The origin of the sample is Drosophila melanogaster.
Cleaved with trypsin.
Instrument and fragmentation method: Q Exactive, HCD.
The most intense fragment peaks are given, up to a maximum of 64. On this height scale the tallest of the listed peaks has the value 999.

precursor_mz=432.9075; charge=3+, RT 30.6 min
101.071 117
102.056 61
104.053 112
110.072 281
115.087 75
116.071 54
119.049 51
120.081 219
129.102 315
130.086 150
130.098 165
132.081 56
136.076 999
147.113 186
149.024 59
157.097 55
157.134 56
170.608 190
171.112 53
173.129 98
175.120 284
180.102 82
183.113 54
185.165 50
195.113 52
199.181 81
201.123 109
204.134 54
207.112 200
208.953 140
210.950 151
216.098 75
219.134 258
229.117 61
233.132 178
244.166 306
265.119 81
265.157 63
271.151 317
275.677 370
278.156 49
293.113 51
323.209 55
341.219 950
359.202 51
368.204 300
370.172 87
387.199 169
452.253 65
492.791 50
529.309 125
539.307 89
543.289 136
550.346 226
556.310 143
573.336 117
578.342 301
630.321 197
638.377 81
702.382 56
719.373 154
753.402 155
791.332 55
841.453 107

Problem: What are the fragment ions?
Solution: y1 +K = 147.113, y2 +P = 244.166, y3 +P = 341.219, y3++ = 171.112, y5 +SQ = 556.310, y6 +Y = 719.373, b3 +GGR = 271.151, b4 +P = 368.204, b5++ +P = 233.132, b6 +L = 578.342, y1-H2O = 129.102, y1-NH3 = 130.086, y3-H2O = 323.209, y4-NH3 = 452.253, a6 = 550.346, int. PP = 195.113, int. SQ = 216.098, imm(Q) = 101.071, imm(Y) = 136.076

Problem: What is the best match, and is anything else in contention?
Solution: GGRPPLYSQPPK
Confidence in the match: very strong, 99%